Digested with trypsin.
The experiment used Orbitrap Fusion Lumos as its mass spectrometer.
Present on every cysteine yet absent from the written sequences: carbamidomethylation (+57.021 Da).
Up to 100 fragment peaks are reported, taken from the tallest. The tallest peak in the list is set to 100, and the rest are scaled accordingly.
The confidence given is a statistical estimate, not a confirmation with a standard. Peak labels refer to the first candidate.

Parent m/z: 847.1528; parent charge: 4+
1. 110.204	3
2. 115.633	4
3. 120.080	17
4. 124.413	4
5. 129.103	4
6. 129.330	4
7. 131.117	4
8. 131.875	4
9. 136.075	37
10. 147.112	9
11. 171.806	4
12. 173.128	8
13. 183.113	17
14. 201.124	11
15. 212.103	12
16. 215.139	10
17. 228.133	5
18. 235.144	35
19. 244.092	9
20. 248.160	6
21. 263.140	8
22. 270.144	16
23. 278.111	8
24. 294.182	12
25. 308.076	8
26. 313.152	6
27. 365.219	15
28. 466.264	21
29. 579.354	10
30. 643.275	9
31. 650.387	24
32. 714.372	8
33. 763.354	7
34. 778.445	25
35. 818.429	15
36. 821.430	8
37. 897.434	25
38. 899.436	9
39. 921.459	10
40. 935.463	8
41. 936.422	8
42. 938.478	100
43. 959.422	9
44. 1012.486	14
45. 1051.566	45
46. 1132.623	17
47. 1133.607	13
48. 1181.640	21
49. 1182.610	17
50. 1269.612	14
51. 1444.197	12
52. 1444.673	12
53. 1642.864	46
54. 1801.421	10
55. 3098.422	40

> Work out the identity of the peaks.
y1 +K at 147.112, y2 +F at 294.182, y3 +A at 365.219, y3++ at 183.113, y4 +T at 466.264, y5 +L at 579.354, y6 +A at 650.387, y7 +Q at 778.445, y8 +C at 938.478, y9 +L at 1051.566, y10 +M at 1182.610, y11 +S at 1269.612, y24++ at 1444.197, y26 +PN at 3098.422, b2 +IS at 201.124, b24+++ at 936.422, y1-H2O at 129.103, y8-NH3 at 921.459, y17-NH3++ at 1012.486, b3-H2O at 270.144, a2 at 173.128, internal PN at 212.103, internal LT at 215.139, internal NL at 228.133, internal EN at 244.092, internal PNT at 313.152, imm. F at 120.080

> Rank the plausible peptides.
1. ISSPNTENLQNFHDKDEFSMLCQALTAFK (confidence 99%)

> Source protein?
Dihydroorotate dehydrogenase (quinone) (pyrD, A0AAE8PB15), residues 177 to 205 (shared; other genes: 1).

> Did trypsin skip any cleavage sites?
No cut occurred after K15, so the count is 1.